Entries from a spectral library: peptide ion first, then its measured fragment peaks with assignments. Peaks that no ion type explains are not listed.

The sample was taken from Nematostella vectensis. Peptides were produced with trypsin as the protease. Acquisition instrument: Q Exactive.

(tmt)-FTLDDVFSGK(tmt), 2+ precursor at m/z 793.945
<pre>
(230.1695,1000) <intact tag>,
(821.4212,589) <b5>,
(706.3950,334) <b4>,
(766.4633,329) <y5>,
(377.2374,322) <b1>,
(667.3954,288) <y4>,
(881.4896,266) <y6>,
(520.3279,263) <y3>,
(478.2850,222) <b2>,
(433.2959,193) <y2>,
(920.4902,189) <b6>,
(349.2425,181) <a1>,
(1210.6481,169) <y9>,
(376.2746,157) <y1>,
(996.5165,151) <y7>,
(1067.5585,117) <b7>,
(1109.6012,109) <y8>,
(591.3690,94) <b3>,
(120.0807,73) <imm F>,
(450.2899,60) <a2>,
(1154.5907,57) <b8>,
(563.3741,39) <a3>,
(1039.5647,33) <a7>,
(749.4361,27) <y5-NH3>
</pre>
Certainty: 99%

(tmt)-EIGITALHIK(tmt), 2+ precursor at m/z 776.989
<pre>
(230.1693,1000) <intact tag>,
(376.2743,521) <y1>,
(359.2114,340) <b1>,
(110.0710,281) <imm H>,
(489.3581,235) <y2>,
(626.4160,194) <y3>,
(927.5669,164) <b7>,
(529.3167,161) <b3>,
(814.4828,131) <b6>,
(331.2164,129) <a1>,
(642.3997,101) <b4>,
(472.2956,96) <b2>,
(743.4467,90) <b5>,
(1064.6244,61) <b8>,
(739.5020,56) <y4>
</pre>
Certainty: 90%